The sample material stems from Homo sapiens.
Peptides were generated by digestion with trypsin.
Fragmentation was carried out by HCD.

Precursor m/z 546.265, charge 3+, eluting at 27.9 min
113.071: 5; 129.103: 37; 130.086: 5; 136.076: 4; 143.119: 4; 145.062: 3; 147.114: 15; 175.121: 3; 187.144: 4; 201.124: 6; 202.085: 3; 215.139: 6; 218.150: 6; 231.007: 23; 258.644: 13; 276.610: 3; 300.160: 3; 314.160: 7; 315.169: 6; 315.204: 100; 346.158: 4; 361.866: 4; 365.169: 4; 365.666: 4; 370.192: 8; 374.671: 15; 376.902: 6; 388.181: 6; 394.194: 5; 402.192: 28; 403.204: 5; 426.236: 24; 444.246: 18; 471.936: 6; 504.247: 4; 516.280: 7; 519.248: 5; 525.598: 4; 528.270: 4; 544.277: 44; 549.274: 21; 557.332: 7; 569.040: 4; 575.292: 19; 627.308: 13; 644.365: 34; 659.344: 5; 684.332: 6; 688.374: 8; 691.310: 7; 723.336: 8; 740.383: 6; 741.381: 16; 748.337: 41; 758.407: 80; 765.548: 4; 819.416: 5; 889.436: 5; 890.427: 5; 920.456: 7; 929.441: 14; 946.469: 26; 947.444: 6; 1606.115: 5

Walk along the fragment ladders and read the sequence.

A precursor at m/z 546.265 with charge 3+ means a neutral mass of 1635.773 Da.

y ions, from the C-terminus, starting at water plus a proton (19.018):
y1 147.114: +128.096 = K
y2 218.150: +71.036 = A
y3 315.204: +97.054 = P
y4 444.246: +129.042 = E
y5 557.332: +113.086 = L/I
y6 644.365: +87.033 = S
y7 758.407: +114.042 = N
y8 889.436: +131.029 = M
y9 946.469: +57.033 = G
Gap from the last y ion to MH+: 690.31 = an unassigned stretch

b ions: N-terminus first, starting mass one proton (1.007):
b2 145.062: +144.055 = a gap, perhaps G + S
b4 388.181: +243.119 = a gap, perhaps D + K, or G + W, or R + S
b 544.277: +156.096 = a gap, perhaps R, or G + V
b 691.310: +147.033 = M(+15.99)
b 748.337: +57.027 = G

Putting the steps together: <144.055><243.119><156.096>M[+15.9949]GMNSLEPAK. This is not a full sequence. Read L as L or I.

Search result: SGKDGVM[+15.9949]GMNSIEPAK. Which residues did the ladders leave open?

Gap 144.055 -> SG (144.053)
Gap 243.119 -> KD (243.122)
Gap 156.096 -> GV (156.090)
Its calculated mass is 1635.760 Da, and the precursor gives 1635.773.

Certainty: 0.99
What each peak is: 315.204: y3, 758.407: y7, 544.277: b6, 748.337: b8, 129.103: y1-H2O, 644.365: y6, 946.469: y9, 426.236: y4-H2O, 444.246: y4, 741.381: y7-NH3, 147.114: y1, 374.671: b8^2, 929.441: y9-NH3, 627.308: b7-CH4SO, 516.280: a6, 557.332: y5, 691.310: b7, 315.169: internal NSI, 201.124: y2-NH3, 218.150: y2, 684.332: b8-CH4SO, 388.181: b4, 889.436: y8, 130.086: y1-NH3, 346.158: b7^2, 365.666: b8-H2O^2, 145.062: b2, 202.085: internal NS